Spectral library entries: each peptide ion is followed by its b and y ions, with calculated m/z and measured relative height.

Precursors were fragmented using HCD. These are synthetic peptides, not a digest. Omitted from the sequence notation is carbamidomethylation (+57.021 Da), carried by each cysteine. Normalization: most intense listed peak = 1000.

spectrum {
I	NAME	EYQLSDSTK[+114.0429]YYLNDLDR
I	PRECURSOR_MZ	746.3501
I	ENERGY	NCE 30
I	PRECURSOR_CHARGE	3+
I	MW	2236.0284
Ion m/z | Abund | assignment
175.119 | 270 | y1
290.146 | 100 | y2
293.113 | 140 | b2
373.196 | 20 | y6 2+
403.230 | 280 | y3
421.172 | 250 | b3
454.727 | 10 | y7 2+
518.257 | 250 | y4
534.256 | 40 | b4
536.259 | 10 | y8 2+
621.288 | 20 | b5
632.300 | 980 | y5
657.328 | 150 | y9 2+
665.302 | 10 | b10 2+
707.852 | 120 | y10 2+
736.315 | 10 | b6
745.384 | 1000 | y6
751.368 | 120 | y11 2+
808.881 | 60 | y12 2+
852.397 | 240 | y13 2+
908.447 | 940 | y7
908.939 | 150 | y14 2+
924.395 | 20 | b8
972.969 | 20 | y15 2+
1054.500 | 50 | y16 2+
1071.510 | 800 | y8
1166.532 | 10 | b9
1313.648 | 100 | y9
1329.596 | 10 | b10
1414.696 | 40 | y10
1501.728 | 20 | y11
}

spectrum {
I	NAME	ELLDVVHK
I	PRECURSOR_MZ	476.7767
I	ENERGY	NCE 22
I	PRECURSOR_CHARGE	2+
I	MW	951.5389
Ion m/z | Abund | assignment
147.113 | 200 | y1
243.134 | 450 | b2
284.172 | 210 | y2
299.171 | 30 | y5 2+
355.713 | 380 | y6 2+
356.218 | 160 | b3
383.240 | 240 | y3
412.255 | 160 | y7 2+
471.245 | 40 | b4
482.309 | 340 | y4
570.313 | 30 | b5
597.336 | 690 | y5
669.382 | 20 | b6
710.420 | 1000 | y6
806.441 | 90 | b7
823.504 | 30 | y7
}

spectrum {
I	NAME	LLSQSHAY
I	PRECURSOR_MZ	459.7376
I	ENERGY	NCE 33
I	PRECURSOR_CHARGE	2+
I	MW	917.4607
Ion m/z | Abund | assignment
182.081 | 180 | y1
227.175 | 270 | b2
253.118 | 50 | y2
303.138 | 30 | y5 2+
314.207 | 10 | b3
346.654 | 20 | y6 2+
390.177 | 440 | y3
477.209 | 320 | y4
605.268 | 70 | y5
692.300 | 1000 | y6
805.384 | 220 | y7
}

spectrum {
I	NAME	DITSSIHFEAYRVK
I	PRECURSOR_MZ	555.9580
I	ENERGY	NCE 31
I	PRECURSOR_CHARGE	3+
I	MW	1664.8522
Ion m/z | Abund | assignment
147.113 | 20 | y1
229.118 | 130 | b2
330.166 | 20 | b3
402.282 | 10 | y3
525.280 | 150 | y8 2+
565.346 | 20 | y4
581.822 | 40 | y9 2+
625.338 | 90 | y10 2+
636.383 | 40 | y5
668.854 | 220 | y11 2+
719.378 | 1000 | y12 2+
765.425 | 80 | y6
912.494 | 120 | y7
1049.553 | 70 | y8
}

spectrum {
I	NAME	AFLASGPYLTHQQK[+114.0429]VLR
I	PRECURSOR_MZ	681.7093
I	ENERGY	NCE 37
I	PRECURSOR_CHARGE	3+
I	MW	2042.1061
Ion m/z | Abund | assignment
175.119 | 290 | y1
219.113 | 1000 | b2
288.203 | 120 | y2
332.197 | 280 | b3
387.271 | 120 | y3
403.234 | 70 | b4
443.267 | 20 | y6 2+
490.266 | 80 | b5
511.796 | 260 | y7 2+
562.320 | 160 | y8 2+
618.862 | 150 | y9 2+
629.409 | 170 | y4
700.394 | 110 | y10 2+
748.920 | 340 | y11 2+
757.468 | 330 | y5
777.431 | 290 | y12 2+
820.947 | 330 | y13 2+
856.466 | 310 | y14 2+
885.526 | 620 | y6
913.008 | 90 | y15 2+
1022.585 | 830 | y7
1123.633 | 1000 | y8
1236.717 | 320 | y9
1399.781 | 130 | y10
1496.833 | 50 | y11
}

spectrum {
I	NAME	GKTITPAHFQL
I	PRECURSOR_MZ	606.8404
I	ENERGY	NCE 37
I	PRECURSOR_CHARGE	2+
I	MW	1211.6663
Ion m/z | Abund | assignment
132.102 | 40 | y1
186.124 | 1000 | b2
251.155 | 90 | b5 2+
260.160 | 50 | y2
287.171 | 330 | b3
400.255 | 70 | b4
403.730 | 40 | b8 2+
501.303 | 30 | b5
544.288 | 400 | y4
615.325 | 60 | y5
669.393 | 40 | b7
712.378 | 500 | y6
806.452 | 40 | b8
813.425 | 300 | y7
926.509 | 50 | y8
953.520 | 20 | b9
1027.557 | 130 | y9
}

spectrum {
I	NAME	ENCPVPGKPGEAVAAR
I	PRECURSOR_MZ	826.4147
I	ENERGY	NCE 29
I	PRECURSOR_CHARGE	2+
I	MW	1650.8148
Ion m/z | Abund | assignment
175.119 | 45 | y1
244.093 | 56 | b2
317.193 | 11 | y3
404.123 | 191 | b3
449.759 | 11 | y9 2+
487.299 | 45 | y5
501.176 | 22 | b4
526.796 | 236 | y11 2+
600.245 | 67 | b5
624.857 | 90 | y13 2+
673.363 | 11 | y7
704.872 | 67 | y14 2+
761.893 | 22 | y15 2+
770.416 | 427 | y8
898.510 | 22 | y9
955.532 | 67 | y10
1052.585 | 1000 | y11
1151.653 | 45 | y12
1248.706 | 214 | y13
}

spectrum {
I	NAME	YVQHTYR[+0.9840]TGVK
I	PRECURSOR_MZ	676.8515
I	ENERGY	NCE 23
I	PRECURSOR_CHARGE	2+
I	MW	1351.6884
Ion m/z | Abund | assignment
147.113 | 280 | y1
246.181 | 50 | y2
263.139 | 340 | b2
303.203 | 150 | y3
391.198 | 440 | b3
404.250 | 380 | y4
481.756 | 210 | y8 2+
528.257 | 340 | b4
545.786 | 1000 | y9 2+
554.265 | 60 | b9 2+
561.336 | 100 | y5
595.320 | 270 | y10 2+
603.799 | 50 | b10 2+
629.304 | 230 | b5
724.399 | 310 | y6
792.367 | 80 | b6
825.446 | 530 | y7
949.453 | 60 | b7
962.505 | 650 | y8
1050.500 | 40 | b8
1090.564 | 280 | y9
1107.522 | 70 | b9
1206.590 | 180 | b10
}

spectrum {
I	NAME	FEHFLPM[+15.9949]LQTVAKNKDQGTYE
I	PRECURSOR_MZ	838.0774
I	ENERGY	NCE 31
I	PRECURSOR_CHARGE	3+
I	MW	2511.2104
Ion m/z | Abund | assignment
148.060 | 150 | y1
277.118 | 80 | b2
311.124 | 500 | y2
386.195 | 160 | b6 2+
412.171 | 50 | y3
414.177 | 1000 | b3
459.713 | 310 | b7 2+
469.193 | 30 | y4
516.255 | 140 | b8 2+
541.759 | 50 | y9 2+
561.246 | 510 | b4
577.278 | 60 | y10 2+
580.284 | 50 | b9 2+
597.251 | 90 | y5
626.812 | 40 | y11 2+
630.808 | 110 | b10 2+
674.330 | 710 | b5
677.336 | 60 | y12 2+
680.342 | 20 | b11 2+
741.365 | 30 | y13 2+
771.382 | 40 | b6
779.908 | 20 | b13 2+
797.907 | 20 | y14 2+
840.373 | 70 | y7
918.418 | 190 | b7
919.951 | 320 | y16 2+
954.416 | 170 | y8
976.493 | 120 | y17 2+
1022.520 | 20 | b17 2+
1031.502 | 100 | b8
1050.027 | 90 | y18 2+
1051.030 | 50 | b18 2+
1082.511 | 120 | y9
1118.557 | 40 | y19 2+
1153.548 | 230 | y10
1159.560 | 40 | b9
1252.617 | 80 | y11
1353.664 | 100 | y12
1359.677 | 20 | b11
1430.714 | 20 | b12
1481.723 | 30 | y13
}

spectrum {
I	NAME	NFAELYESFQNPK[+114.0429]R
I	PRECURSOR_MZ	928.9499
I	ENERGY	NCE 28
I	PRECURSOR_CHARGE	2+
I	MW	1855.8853
Ion m/z | Abund | assignment
175.119 | 120 | y1
262.119 | 440 | b2
333.156 | 370 | b3
462.198 | 540 | b4
514.310 | 480 | y3
575.282 | 200 | b5
628.353 | 320 | y4
738.346 | 110 | b6
756.411 | 280 | y5
798.394 | 80 | y12 2+
867.388 | 120 | b7
871.928 | 150 | y13 2+
903.480 | 310 | y6
954.420 | 80 | b8
990.512 | 700 | y7
1119.554 | 830 | y8
1229.547 | 80 | b10
1282.617 | 1000 | y9
1343.590 | 40 | b11
1395.702 | 400 | y10
1524.744 | 240 | y11
1595.781 | 90 | y12
}